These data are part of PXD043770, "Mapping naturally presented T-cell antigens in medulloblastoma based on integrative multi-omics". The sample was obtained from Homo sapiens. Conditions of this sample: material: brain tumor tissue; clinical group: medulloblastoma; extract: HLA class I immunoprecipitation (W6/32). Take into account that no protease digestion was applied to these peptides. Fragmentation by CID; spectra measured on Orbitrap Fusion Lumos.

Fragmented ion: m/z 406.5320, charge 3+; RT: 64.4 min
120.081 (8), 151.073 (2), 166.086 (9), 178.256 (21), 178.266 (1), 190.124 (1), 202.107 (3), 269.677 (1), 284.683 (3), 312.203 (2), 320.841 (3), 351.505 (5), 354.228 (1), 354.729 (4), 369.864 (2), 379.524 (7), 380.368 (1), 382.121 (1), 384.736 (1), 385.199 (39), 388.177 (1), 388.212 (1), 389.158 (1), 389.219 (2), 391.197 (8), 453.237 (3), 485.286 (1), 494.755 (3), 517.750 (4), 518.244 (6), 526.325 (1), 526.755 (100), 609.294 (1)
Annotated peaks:
- 166.09: y1 +F
- 453.24: b7 2+
- 526.76: b8 2+ +M(+15.99)
- 517.75: b8-H2O 2+
- 518.24: b8-NH3 2+
- 385.20: parent-CH4SO 3+
- 609.29: parent 2+
- 120.08: Imm-F
Top candidate: KTFPFHFM(+15.99)F, 0.45
Precursor neutral mass: 1216.574 Da